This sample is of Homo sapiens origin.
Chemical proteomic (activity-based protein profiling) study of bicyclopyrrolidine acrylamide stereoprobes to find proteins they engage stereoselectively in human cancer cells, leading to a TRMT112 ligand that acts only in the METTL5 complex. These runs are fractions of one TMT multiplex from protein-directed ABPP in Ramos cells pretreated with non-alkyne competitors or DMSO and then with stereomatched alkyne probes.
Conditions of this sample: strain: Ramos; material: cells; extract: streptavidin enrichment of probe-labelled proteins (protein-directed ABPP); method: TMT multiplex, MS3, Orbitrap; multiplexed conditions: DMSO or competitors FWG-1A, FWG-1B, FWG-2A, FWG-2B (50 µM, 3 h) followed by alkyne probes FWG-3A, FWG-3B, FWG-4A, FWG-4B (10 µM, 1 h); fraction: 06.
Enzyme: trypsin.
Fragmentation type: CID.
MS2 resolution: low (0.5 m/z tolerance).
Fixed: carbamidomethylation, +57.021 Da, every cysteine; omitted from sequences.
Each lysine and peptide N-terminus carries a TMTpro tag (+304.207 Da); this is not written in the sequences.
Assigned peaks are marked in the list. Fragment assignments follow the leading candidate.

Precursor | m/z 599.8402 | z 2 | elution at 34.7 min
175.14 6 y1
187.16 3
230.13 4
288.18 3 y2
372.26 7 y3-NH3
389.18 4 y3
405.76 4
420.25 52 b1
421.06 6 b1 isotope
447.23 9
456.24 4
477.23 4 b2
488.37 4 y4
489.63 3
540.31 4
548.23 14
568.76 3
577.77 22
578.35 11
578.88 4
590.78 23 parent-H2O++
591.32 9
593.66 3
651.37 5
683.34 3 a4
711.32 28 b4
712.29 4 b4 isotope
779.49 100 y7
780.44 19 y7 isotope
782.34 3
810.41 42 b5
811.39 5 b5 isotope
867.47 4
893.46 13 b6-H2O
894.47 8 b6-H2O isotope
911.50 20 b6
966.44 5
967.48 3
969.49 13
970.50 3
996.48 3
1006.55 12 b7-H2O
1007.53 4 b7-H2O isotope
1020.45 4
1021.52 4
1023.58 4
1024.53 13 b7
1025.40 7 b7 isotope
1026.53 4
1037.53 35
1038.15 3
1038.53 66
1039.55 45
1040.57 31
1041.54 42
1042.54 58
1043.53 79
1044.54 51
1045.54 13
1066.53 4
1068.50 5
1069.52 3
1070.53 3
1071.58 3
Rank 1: DGSFVTLR (medium, 70%)